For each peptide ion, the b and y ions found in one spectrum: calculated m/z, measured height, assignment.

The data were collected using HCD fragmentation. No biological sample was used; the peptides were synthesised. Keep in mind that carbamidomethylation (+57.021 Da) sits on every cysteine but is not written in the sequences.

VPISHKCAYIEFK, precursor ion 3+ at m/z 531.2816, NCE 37
147.113 73 y1
197.128 17 b2
294.181 100 y2
423.224 25 y3
529.771 13 y8++
536.308 22 y4
598.300 36 y9++
641.816 55 y10++
698.358 23 y11++
699.371 26 y5
723.366 3 b12++
746.884 18 y12++
770.408 22 y6
930.439 44 y7
1058.534 35 y8
1195.593 5 y9
1282.625 5 y10

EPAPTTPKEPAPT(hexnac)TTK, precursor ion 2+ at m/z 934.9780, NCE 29
147.113 13 y1
227.103 13 b2
248.160 29 y2
298.140 16 b3
349.208 28 y3
395.193 11 b4
597.288 35 b6
750.388 17 y5
786.412 100 y13++
821.930 23 y14++
822.436 40 b8
870.457 56 y15++
918.478 20 y7
951.478 35 b9
1119.568 39 b11
1272.668 53 y10
1571.816 6 y13

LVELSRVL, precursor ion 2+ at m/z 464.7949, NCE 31
132.102 2 y1
213.160 17 b2
342.202 3 b3
387.271 2 y3
408.253 1 y7++
474.303 14 y4
587.388 27 y5
698.420 9 b6
716.430 100 y6
815.499 16 y7

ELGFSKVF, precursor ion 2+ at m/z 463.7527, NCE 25
166.086 75 y1
243.134 23 b2
265.155 9 y2
300.155 3 b3
314.179 10 y5++
342.689 10 y6++
393.250 13 y3
399.231 5 y7++
480.282 97 y4
627.350 17 y5
662.351 3 b6
684.372 100 y6
761.419 10 b7
797.456 3 y7

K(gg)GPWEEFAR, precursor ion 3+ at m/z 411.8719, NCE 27
175.119 39 y1
197.116 3 y3++
246.156 35 y2
292.153 9 b4++
300.167 27 b2
356.674 4 b5++
393.224 85 y3
397.219 10 b3
467.725 5 y7++
522.267 100 y4
583.299 41 b4
651.310 59 y5
712.341 27 b5
837.389 14 y6
841.384 7 b6

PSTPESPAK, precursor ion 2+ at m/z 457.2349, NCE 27
147.113 7 y1
185.092 30 b2
218.150 1 y2
286.140 15 b3
314.669 17 y6++
315.203 13 y3
365.193 9 y7++
402.235 17 y4
512.235 2 b5
531.277 6 y5
599.267 3 b6
628.330 100 y6
729.378 52 y7
767.357 3 b8
816.410 63 y8